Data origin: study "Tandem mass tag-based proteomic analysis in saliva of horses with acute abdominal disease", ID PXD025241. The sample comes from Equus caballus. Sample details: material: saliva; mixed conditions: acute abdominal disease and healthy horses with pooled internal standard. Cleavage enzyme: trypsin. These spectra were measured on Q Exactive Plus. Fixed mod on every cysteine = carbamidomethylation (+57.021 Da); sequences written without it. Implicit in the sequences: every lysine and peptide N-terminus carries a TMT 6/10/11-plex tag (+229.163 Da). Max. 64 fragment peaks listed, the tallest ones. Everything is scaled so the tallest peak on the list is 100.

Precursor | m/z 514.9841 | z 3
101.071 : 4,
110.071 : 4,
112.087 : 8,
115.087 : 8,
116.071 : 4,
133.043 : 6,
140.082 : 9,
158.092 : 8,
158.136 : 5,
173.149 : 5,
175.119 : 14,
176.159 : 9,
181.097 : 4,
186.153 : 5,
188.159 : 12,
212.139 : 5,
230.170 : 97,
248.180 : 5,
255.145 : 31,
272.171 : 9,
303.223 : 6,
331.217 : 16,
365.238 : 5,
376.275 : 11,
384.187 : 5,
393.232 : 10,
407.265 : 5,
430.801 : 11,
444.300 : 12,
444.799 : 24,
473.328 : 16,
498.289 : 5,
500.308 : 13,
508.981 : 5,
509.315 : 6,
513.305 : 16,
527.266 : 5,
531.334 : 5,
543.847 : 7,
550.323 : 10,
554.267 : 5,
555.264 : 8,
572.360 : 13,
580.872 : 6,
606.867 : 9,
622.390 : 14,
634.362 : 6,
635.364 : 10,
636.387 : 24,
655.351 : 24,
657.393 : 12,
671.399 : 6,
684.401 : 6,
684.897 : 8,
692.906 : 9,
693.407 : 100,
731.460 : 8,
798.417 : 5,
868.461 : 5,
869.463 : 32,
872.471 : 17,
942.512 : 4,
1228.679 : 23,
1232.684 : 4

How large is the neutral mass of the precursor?
A neutral mass of 1541.930 Da follows from (m/z − 1.00728) × 3.

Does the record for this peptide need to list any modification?
No, none.

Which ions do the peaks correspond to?
101.071 (immonium Q), 112.087 (immonium R-NH3), 158.092 (y(1)-NH3+), 175.119 (y(1)+), 230.170 (whole tag), 255.145 (y(2)-NH3+), 272.171 (y(2)+), 303.223 (a(1)+), 331.217 (b(1)+), 384.187 (internal PTGQ), 444.300 (b(2)+), 444.799 (b(4)++), 498.289 (y(7)-NH3++), 508.981 (prec-H2O+++), 509.315 (prec-H2O+++ 13C), 531.334 (b(3)+), 543.847 (b(6)++), 550.323 (y(8)++), 572.360 (b(7)++), 606.867 (y(9)++), 636.387 (b(8)++), 655.351 (y(6)+)

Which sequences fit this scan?
* TISKPTGQPR - 99%

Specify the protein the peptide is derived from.
Ig-like domain-containing protein (H9GZT5), residues 310 to 319; it is shared, with other genes numbering 2.

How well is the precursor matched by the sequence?
Compared with the calculated m/z (514.9838), the error amounts to +0.6 ppm.

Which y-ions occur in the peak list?
y1, y2, y6, y8 and y9.